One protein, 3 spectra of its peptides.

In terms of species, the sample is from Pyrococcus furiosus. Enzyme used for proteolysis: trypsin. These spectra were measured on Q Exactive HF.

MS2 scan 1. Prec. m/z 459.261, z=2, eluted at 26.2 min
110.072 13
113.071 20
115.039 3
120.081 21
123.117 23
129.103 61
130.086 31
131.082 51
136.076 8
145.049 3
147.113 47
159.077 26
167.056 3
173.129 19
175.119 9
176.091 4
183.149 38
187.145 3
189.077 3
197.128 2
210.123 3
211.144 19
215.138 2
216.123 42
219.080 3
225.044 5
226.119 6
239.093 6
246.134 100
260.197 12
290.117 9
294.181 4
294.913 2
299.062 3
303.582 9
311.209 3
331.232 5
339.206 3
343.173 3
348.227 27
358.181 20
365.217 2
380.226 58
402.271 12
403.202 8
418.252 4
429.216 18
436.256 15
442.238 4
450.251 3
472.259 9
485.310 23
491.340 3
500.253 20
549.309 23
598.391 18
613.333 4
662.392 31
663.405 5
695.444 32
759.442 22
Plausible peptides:
1) GTPLM(+15.99)AALK [0.99]
Fragment ions: 129.103 = y1-18 | 130.086 = y1-17 | 131.082 = a2 | 147.113 = y1 | 159.077 = b2 | 260.197 = y2 | 290.117 = int(M(+15.99)AA) | 331.232 = y3 | 348.227 = y7-64(2+) | 358.181 = int(PLM(+15.99)) | 380.226 = y7(2+) | 402.271 = y4 | 403.202 = int(LM(+15.99)AA) | 429.216 = int(PLM(+15.99)A) | 450.251 = prec-18(2+) | 485.310 = y5-64 | 500.253 = int(PLM(+15.99)AA) | 549.309 = y5 | 598.391 = y6-64 | 662.392 = y6 | 695.444 = y7-64 | 759.442 = y7

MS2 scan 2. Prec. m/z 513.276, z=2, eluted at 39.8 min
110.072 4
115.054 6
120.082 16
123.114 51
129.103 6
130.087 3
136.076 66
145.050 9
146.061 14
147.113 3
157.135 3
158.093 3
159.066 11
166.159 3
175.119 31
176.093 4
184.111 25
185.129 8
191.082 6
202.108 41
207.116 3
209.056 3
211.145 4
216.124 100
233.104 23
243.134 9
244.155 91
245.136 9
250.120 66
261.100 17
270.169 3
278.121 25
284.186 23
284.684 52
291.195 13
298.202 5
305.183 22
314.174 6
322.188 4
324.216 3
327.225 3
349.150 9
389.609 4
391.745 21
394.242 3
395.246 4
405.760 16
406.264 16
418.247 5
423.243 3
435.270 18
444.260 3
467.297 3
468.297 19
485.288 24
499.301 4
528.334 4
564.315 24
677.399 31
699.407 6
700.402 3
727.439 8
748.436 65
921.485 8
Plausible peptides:
1) NYALELFR [0.99]
Fragment ions: 120.082 = imm. F | 136.076 = imm. Y | 158.093 = y1-17 | 175.119 = y1 | 250.120 = a2 | 314.174 = int(ALE) | 322.188 = y2 | 349.150 = b3 | 418.247 = y3-17 | 435.270 = y3 | 564.315 = y4 | 677.399 = y5 | 748.436 = y6

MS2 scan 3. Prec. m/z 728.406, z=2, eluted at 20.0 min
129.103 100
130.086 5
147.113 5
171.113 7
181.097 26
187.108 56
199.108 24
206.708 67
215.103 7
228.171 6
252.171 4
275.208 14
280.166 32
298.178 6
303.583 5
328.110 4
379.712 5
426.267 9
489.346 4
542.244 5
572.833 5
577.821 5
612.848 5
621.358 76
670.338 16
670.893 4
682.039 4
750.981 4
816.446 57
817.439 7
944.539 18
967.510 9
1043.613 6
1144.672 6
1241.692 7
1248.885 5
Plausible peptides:
1) DVPTVKPDDTLKK [0.99]
Fragment ions: 129.103 = y1-18 | 130.086 = y1-17 | 147.113 = y1 | 171.113 = int(PT-28) | 181.097 = int(PT-18) | 187.108 = a2 | 199.108 = int(PT) | 215.103 = b2 | 228.171 = int(VK) | 275.208 = y2 | 280.166 = int(VPT-18) | 298.178 = int(VPT) | 489.346 = y4 | 542.244 = int(PDDTL) | 572.833 = y10(2+) | 612.848 = y11-17(2+) | 621.358 = y11(2+) | 670.338 = int(PDDTLK) | 670.893 = y12(2+) | 816.446 = y7 | 944.539 = y8 | 1043.613 = y9 | 1144.672 = y10

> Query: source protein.
CBS domain-containing protein (PFDSM3638_09190, A0A5C0XRM8).

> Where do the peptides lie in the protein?
NYALELFR (21-28), DVPTVKPDDTLKK (69-81), GTPLMAALK (142-150).

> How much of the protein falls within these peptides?
Of 279 residues, they cover 30 (11%).